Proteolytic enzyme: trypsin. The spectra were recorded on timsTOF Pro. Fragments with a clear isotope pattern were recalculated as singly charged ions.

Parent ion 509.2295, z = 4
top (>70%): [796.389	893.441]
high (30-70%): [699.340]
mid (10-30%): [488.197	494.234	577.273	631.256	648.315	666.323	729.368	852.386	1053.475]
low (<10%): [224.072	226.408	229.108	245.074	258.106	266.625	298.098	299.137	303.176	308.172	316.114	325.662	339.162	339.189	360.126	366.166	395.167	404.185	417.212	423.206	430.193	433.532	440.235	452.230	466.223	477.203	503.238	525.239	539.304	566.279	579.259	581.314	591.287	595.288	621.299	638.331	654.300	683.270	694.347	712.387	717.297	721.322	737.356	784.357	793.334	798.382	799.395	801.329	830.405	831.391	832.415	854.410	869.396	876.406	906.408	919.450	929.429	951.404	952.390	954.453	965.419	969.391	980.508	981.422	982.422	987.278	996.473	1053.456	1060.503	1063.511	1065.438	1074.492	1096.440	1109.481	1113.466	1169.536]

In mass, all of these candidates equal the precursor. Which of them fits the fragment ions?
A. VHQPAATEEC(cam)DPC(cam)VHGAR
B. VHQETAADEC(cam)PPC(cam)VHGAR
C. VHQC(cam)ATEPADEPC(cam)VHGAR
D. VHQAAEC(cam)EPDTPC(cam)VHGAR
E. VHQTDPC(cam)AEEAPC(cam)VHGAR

B fits best. Matched b and y ions per candidate: 5 for A, 13 for B, 6 for C, 5 for D and 6 for E.

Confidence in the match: almost certain
Fragment ions: internal-QE (258.106); y3 (303.176); internal-ADE (316.114); internal-HQE (395.167); y4-NH3 (423.206); internal-QETA (430.193); y4 (440.235); b4-NH3 (477.203); b4 (494.234); y5 (539.304); b5-H2O (577.273); b5 (595.288); b6-H2O (648.315); b6 (666.323); y6 (699.340); b7 (737.356); y7 (796.389); b8 (852.386); y8-NH3 (876.406); y8 (893.441); b9 (981.422); y9 (1053.475)